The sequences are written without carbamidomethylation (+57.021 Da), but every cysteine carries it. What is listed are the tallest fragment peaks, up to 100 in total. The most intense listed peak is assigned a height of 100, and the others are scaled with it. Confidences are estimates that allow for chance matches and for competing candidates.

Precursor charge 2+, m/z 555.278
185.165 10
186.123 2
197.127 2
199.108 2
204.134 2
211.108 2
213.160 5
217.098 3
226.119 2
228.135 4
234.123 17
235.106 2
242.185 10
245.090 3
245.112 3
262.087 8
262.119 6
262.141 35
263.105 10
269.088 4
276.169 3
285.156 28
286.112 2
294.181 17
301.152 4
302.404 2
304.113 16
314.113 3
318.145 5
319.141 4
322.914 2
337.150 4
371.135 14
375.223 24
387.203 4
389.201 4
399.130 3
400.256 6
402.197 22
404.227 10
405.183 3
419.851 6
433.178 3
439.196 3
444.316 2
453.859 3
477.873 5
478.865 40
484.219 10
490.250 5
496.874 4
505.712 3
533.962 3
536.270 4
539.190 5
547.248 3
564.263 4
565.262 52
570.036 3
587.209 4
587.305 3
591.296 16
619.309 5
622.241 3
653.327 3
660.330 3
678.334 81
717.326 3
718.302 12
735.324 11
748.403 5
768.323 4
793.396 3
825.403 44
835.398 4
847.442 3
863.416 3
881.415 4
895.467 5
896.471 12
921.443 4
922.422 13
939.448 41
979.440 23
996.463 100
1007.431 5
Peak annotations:
262.141	y2 +KD
375.223	y3 +I
490.250	y4 +D
591.296	y5 +T
678.334	y6 +S
825.403	y7 +F
939.448	y8 +N
996.463	y9 +G
285.156	b3 +IGN
735.324	b7
245.112	y2-NH3
660.330	y6-H2O
921.443	y8-H2O
922.422	y8-NH3
979.440	y9-NH3
717.326	b7-H2O
718.302	b7-NH3
217.098	FS-H2O internal
234.123	NF-CO internal
235.106	FS internal
242.185	IK internal
262.119	NF internal
304.113	STD internal
319.141	GNF internal
Proposed sequence: IGNFSTDIKD [confident]
Modified residues: none
From protein: Plastin-2 (LCP1, P13796)
Protein's organism: Homo sapiens
Neutral mass: 1108.541 Da

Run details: Sample source (organism): Homo sapiens. The fragments were produced by HCD.